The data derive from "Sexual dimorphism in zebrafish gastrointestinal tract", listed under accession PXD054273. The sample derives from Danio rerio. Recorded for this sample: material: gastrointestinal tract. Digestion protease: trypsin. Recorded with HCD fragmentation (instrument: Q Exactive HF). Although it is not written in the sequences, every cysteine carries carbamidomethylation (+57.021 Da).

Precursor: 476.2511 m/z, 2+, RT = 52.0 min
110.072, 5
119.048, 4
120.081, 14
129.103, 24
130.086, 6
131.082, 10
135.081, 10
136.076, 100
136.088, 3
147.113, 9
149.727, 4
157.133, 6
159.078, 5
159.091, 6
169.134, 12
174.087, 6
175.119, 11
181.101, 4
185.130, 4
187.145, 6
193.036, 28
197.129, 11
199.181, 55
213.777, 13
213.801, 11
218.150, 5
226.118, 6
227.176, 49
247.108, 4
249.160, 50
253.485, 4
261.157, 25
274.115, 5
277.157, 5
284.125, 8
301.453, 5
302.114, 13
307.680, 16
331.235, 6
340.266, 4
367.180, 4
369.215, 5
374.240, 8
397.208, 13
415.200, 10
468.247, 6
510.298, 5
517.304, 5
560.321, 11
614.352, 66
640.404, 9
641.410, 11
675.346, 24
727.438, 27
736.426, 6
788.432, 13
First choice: YLDWINK (almost certain)
Modifications: none
Molecular formula: C46H66N10O12
Calculated mass: 950.4862 Da
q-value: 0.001
Protein match: Hyaluronan-binding protein 2-like isoform X1 (LOC141377165, A0AC58H4H8)
Taxon: Danio rerio
Residues whose order the peaks leave open: none
Marked peaks: immonium Y at 136.076; a2 at 249.160; y2 at 261.157; y1-H2O at 129.103; y5 at 675.346; y6 at 788.432; y4 at 560.321; LDW internal at 415.200; y1 at 147.113; y3 at 374.240; y1-NH3 at 130.086; immonium W at 159.091; b2 at 277.157